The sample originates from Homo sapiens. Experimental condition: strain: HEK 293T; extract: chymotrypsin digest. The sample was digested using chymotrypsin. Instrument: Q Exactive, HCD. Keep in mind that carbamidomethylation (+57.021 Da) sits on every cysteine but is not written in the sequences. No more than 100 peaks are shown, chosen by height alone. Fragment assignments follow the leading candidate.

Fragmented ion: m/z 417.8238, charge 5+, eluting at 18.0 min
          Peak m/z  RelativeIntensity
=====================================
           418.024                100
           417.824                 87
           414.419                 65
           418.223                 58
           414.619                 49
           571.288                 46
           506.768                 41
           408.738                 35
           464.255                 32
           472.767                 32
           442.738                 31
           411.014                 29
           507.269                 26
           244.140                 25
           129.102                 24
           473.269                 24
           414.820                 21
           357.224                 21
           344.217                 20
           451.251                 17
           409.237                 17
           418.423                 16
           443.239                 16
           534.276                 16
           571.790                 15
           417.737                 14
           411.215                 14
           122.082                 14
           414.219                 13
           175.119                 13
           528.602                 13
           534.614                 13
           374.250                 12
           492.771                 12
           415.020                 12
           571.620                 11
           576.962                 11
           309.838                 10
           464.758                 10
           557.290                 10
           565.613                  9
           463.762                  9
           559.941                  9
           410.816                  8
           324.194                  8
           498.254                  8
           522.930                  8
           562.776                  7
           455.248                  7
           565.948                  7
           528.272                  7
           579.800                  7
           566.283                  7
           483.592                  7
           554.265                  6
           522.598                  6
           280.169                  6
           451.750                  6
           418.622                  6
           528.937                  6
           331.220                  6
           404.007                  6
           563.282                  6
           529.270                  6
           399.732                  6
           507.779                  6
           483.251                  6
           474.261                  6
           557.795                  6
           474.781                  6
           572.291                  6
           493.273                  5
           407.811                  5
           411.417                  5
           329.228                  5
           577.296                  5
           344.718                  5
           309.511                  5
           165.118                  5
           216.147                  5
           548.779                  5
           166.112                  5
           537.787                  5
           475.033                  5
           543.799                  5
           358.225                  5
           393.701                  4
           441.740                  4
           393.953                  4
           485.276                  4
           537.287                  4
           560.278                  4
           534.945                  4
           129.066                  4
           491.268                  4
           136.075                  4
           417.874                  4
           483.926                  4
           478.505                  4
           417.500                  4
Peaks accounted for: 175.119 y(1) +R, 331.220 y(2) +R, 166.112 y(2)(2+), 280.169 y(4)(2+) +VE, 344.217 y(5)(2+) +K, 408.738 y(6)(2+) +E, 472.767 y(7)(2+) +Q, 537.287 y(8)(2+) +E, 534.276 y(12)(3+), 576.962 y(13)(3+) +Q, 244.140 b(2) +RS, 357.224 b(3) +L, 442.738 b(7)(2+), 506.768 b(8)(2+) +Q, 571.288 b(9)(2+) +E, 399.732 y(6)-18(2+), 463.762 y(7)-18(2+), 464.255 y(7)-17(2+), 498.254 b(8)-17(2+), 562.776 b(9)-17(2+), 216.147 a(2), 329.228 a(3), 414.219 precursor-18(5+), 414.419 precursor-17(5+), 417.824 precursor(5+), 344.718 y(5)(2+) isotope, 358.225 b(3) isotope, 409.237 y(6)(2+) isotope, 414.619 precursor-17(5+) isotope, 414.820 precursor-17(5+) 2nd isotope, 415.020 precursor-17(5+) 3rd isotope, 418.024 precursor(5+) isotope, 418.223 precursor(5+) 2nd isotope, 418.423 precursor(5+) 3rd isotope, 443.239 b(7)(2+) isotope, 464.758 y(7)-17(2+) isotope, 473.269 y(7)(2+) isotope, 507.269 b(8)(2+) isotope, 534.614 y(12)(3+) isotope, 534.945 y(12)(3+) 2nd isotope, 537.787 y(8)(2+) isotope, 563.282 b(9)-17(2+) isotope, 571.790 b(9)(2+) isotope, 572.291 b(9)(2+) 2nd isotope, 577.296 y(13)(3+) isotope
Ranking:
* RSLQERNQEQEKVERR (very strong)
PTMs: none
Molecular formula: C83H145N33O30
Theoretical neutral mass: 2084.0835 Da
Mass error: -0.4 ppm
Explained intensity: 69%
Cleavages seen: 11 of 15
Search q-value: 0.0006
Termini: one end was not made by the enzyme
Order not shown by the fragments: R1-S2, E5-N7, V13-E14